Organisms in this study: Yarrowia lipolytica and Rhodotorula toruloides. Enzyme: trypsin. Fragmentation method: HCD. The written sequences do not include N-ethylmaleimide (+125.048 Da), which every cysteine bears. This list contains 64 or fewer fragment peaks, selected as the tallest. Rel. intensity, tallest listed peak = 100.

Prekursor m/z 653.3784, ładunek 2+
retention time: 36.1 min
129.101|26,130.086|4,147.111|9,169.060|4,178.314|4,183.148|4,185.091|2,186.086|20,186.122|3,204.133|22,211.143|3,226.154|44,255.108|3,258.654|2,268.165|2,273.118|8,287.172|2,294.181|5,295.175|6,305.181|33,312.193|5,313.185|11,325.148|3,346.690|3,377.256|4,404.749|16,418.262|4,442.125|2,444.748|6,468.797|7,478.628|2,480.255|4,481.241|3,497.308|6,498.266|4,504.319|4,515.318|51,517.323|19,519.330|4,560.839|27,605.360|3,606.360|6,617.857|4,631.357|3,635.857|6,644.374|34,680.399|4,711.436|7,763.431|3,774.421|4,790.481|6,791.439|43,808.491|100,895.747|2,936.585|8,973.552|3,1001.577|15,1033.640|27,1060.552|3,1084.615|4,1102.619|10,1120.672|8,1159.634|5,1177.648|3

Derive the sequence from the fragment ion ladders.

The precursor ion at m/z 653.3784 carries charge 2+, so its neutral mass is 1304.742 Da.

Starting from water plus a proton (19.018), the y series reads from the C-terminus:
y1 147.111: +128.093 = K
y2 204.133: +57.022 = G
y3 305.181: +101.048 = T
y4 418.262: +113.081 = L/I
y5 515.318: +97.056 = P
y7 711.436: +196.118 = a gap that could be P + V
y8 808.491: +97.055 = P
y9 936.585: +128.094 = K
y10 1033.640: +97.055 = P
y11 1120.672: +87.032 = S
Delta (MH+ - last y): 185.08 = a gap that could be A + N, or G + Q

b ladder from the N-terminus, baseline proton = 1.007:
b2 186.086: +185.079 = a gap that could be A + N, or G + Q
b3 273.118: +87.032 = S
b5 498.266: +225.148 = a gap that could be K + P
b(n) 791.439: +293.173 = a gap that could be H + R
b(n) 1001.577: +210.138 = a gap that could be L/I + P
b(n) 1102.619: +101.042 = T
b(n) 1159.634: +57.015 = G
Between the last b ion and the whole peptide (MH+ - H2O): 128.10 = K

Putting the steps together: <185.079>SPKP<196.118>PLTGK. This is not a full sequence. L stands for leucine or isoleucine, which have the same mass.

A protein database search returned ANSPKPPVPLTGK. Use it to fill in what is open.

The gap of 185.079 is AN, calculated 185.080.
The gap of 196.118 is PV, calculated 196.121.
The peptide's calculated mass is 1304.745 Da.

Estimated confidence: 99%
Labelled peaks: y1-H2O (129.101), y1-NH3 (130.086), y1 (147.111), b2-NH3 (169.060), internal PL-CO (183.148), internal SP (185.091), b2 (186.086), y2-H2O (186.122), y2 (204.133), internal PL (211.143), internal PK (226.154), b3-H2O (255.108), b3 (273.118), y3-H2O (287.172), internal PPV (294.181), internal SPK-H2O (295.175), y3 (305.181), internal PLT (312.193), internal SPK (313.185), b7++ (346.690), y8++ (404.749), y4 (418.262), b9++ (444.748), y9++ (468.797), b5-H2O (480.255), b5-NH3 (481.241), y5-H2O (497.308), b5 (498.266), internal PPVPL (504.319), y5 (515.318), y10++ (517.323), internal PKPPV (519.330), y11++ (560.839), internal PPVPLT (605.360), y12++ (617.857), p-H2O++ (644.374), y7 (711.436), b8-NH3 (774.421), y8-H2O (790.481), b8 (791.439), y8 (808.491), y9 (936.585), b10 (1001.577), y10 (1033.640), b11-H2O (1084.615), b11 (1102.619), y11 (1120.672), b12 (1159.634)